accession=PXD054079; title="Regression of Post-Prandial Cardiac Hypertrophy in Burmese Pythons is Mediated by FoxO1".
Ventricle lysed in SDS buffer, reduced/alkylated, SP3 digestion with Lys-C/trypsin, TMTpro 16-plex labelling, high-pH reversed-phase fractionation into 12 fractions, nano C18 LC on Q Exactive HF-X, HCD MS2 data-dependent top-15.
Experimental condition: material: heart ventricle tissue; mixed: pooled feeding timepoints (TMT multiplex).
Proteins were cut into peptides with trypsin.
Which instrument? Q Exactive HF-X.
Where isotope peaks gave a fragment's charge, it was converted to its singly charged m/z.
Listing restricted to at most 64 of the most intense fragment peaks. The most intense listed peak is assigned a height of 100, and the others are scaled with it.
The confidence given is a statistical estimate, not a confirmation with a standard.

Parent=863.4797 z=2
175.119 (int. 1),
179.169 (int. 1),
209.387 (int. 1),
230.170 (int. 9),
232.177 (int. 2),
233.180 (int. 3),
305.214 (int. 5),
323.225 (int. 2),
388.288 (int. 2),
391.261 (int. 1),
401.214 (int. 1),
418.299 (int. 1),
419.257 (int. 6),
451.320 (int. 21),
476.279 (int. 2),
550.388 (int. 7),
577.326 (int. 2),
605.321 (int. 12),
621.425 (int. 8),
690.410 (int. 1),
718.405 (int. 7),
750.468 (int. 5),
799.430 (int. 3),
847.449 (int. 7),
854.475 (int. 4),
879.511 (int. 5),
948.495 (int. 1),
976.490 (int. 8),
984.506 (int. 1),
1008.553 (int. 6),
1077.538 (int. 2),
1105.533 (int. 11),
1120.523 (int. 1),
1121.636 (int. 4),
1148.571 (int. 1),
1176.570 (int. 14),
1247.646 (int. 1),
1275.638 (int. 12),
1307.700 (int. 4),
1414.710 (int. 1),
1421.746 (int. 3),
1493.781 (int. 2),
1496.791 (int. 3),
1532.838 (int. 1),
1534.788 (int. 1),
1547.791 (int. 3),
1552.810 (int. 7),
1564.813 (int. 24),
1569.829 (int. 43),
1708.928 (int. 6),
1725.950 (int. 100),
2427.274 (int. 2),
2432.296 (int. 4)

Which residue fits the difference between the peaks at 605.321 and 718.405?
Delta = 113.084; match: leucine or isoleucine (L/I) (residue mass 113.084).

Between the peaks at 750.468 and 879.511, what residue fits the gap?
Taking the difference yields 129.043, in agreement with glutamate (E), residue mass 129.043.

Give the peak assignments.
451.32 is y1 +K(tmtpro) | 550.39 is y2 +V | 621.43 is y3 +A | 750.47 is y4 +E | 879.51 is y5 +E | 1008.55 is y6 +E | 1121.64 is y7 +I | 1307.70 is y9 +GE | 419.26 is b1 +(tmtpro)-N | 476.28 is b2 +G | 605.32 is b3 +E | 718.41 is b4 +I | 847.45 is b5 +E | 976.49 is b6 +E | 1105.53 is b7 +E | 1176.57 is b8 +A | 1275.64 is b9 +V | 391.26 is a1 | 577.33 is a3 | 690.41 is a4 | 948.50 is a6 | 1077.54 is a7 | 1148.57 is a8 | 1247.65 is a9 | 854.48 is parent-H2O++ | 1725.95 is parent | 305.21 is cleaved tag

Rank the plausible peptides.
(tmtpro)-NGEIEEEAVK(tmtpro)
Certainty: 99%
Alternative assignments: none

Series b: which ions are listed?
b1, b2, b3, b4, b5, b6, b7, b8 and b9.